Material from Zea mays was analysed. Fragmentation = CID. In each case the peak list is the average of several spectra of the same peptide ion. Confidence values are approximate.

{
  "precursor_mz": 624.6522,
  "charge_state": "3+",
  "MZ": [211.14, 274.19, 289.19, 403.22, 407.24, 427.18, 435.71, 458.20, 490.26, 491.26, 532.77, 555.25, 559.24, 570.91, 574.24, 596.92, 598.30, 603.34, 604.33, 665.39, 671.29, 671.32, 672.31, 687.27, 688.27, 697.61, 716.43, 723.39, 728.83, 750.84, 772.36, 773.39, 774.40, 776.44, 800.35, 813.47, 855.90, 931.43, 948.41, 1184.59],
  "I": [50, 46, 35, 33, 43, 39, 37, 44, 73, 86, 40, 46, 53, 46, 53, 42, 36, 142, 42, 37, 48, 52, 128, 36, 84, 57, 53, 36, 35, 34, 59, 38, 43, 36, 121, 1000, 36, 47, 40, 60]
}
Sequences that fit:
  IEDLAEEMQPLLSEVR [high, 99%]
PTMs: none
Monoisotopic mass: 1870.9346 Da
Matched intensity: 56%
Assignments:
211.14,internal PL
274.19,y2
403.22,y3
407.24,y7++
490.26,y4
603.34,y5
671.32,b6
716.43,y6
772.36,a7
800.35,b7
813.47,y7
1184.59,y10-NH3